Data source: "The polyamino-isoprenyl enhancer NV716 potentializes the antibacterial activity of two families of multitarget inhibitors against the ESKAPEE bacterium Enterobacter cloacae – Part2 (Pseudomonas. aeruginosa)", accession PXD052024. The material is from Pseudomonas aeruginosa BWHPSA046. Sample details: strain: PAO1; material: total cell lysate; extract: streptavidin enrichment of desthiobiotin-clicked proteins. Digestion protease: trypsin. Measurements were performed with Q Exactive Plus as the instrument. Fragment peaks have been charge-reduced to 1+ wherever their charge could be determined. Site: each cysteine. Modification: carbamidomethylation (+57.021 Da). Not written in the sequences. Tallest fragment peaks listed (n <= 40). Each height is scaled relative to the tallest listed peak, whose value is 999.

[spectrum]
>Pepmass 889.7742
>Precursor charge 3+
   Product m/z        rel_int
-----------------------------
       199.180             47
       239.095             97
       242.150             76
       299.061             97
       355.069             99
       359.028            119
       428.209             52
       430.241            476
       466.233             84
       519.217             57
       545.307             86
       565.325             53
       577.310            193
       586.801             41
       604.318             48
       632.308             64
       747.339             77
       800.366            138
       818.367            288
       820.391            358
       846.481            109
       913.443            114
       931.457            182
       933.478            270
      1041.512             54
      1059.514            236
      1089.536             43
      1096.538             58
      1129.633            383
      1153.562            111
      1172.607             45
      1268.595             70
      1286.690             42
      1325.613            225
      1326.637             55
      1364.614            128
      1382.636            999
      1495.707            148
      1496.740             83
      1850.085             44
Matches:
1) ATQM[+15.9949]ALDAIQILGGN[+0.9840]GYINEFPTGR (0.98)
Chemical formula: C116H183N31O39S | Theoretical neutral mass: 2666.3010 Da | Backbone bonds with an ion: 16 of 24 | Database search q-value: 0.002 | Precursor neutral mass: 2666.301 Da | Stretches of unproven order: A1-A5, N19-E20, P22-R25
Peaks accounted for: 242.150 [internal-IQ] | 430.241 [y_4] | 519.217 [b_5] | 577.310 [y_5] | 632.308 [b_6] | 747.339 [b_7] | 800.366 [b_8-18] | 818.367 [b_8] | 820.391 [y_7] | 913.443 [b_9-18] | 931.457 [b_9] | 933.478 [y_8] | 1041.512 [b_10-18] | 1059.514 [b_10] | 1096.538 [y_9] | 1153.562 [y_10] | 1172.607 [b_11] | 1268.595 [y_11] | 1325.613 [y_12] | 1364.614 [y_13-18] | 1382.636 [y_13] | 1495.707 [y_14] | 1496.740 [b_15-18]